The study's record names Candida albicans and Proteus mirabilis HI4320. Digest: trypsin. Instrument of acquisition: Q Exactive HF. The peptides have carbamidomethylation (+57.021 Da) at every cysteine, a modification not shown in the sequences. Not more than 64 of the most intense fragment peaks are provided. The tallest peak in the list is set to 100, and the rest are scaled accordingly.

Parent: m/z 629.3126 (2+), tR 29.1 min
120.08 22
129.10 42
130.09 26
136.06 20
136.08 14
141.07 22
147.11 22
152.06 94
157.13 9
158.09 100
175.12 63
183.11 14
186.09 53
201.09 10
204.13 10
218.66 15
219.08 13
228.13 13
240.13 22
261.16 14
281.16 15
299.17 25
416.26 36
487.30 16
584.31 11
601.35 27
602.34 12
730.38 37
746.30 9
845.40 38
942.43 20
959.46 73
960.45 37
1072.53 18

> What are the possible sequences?
NALNDENAGAIR
Assignment confidence: confident

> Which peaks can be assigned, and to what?
- a2, 158.09
- y9, 959.46
- y1, 175.12
- b2, 186.09
- y7, 730.38
- y4, 416.26
- y6, 601.35
- b3, 299.17
- y9-NH3, 942.43
- y10, 1072.53
- y5, 487.30
- b3-H2O, 281.16
- int. LN, 228.13
- y6-NH3, 584.31

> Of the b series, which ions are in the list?
b2 and b3.

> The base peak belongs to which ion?
The ion at m/z 158.09 is a2, corresponding to the first 2 residues (NA), charge 1+, minus CO.

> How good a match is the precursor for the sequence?
The deviation from the calculated m/z of 629.3127 is -0.2 ppm.